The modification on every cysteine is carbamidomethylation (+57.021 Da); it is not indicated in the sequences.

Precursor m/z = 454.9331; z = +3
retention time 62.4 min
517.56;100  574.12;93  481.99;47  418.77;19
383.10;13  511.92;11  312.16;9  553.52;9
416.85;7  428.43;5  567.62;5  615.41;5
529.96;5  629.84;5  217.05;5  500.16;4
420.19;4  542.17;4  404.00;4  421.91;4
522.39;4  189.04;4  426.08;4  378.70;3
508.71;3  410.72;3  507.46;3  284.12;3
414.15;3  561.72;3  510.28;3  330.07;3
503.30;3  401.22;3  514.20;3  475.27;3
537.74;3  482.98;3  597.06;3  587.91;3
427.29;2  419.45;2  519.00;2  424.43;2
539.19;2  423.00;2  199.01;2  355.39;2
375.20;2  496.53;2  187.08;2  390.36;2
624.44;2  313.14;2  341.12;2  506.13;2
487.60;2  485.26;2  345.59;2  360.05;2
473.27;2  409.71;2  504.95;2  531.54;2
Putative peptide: DTLAGVRKFSLR
Certainty: 99%
Alternatives: none close
Modifications: none
Chemical formula: C60H103N19O17
Monoisotopic mass: 1361.7779 Da
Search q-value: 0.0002
Protein's organism: Schizosaccharomyces pombe
Measured neutral mass: 1361.777 Da
Peak assignments: 375.20: y3; 522.39: y4; 481.99: y8^2; 517.56: y9^2; 574.12: y10^2; 217.05: b2; 330.07: b3; 401.22: b4; 312.16: b3-H2O; 383.10: b4-H2O or y10^3

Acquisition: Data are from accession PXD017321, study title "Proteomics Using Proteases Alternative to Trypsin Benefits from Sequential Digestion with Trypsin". Organism(s): Schizosaccharomyces pombe OY26. The sample: strain: oy26; material: whole cell lysate; extract: in-gel digest with AspN. Proteins were digested with Asp-N. Fragmentation: CID; instrument: LTQ Orbitrap Elite. Fragment m/z values are accurate only to about 0.5.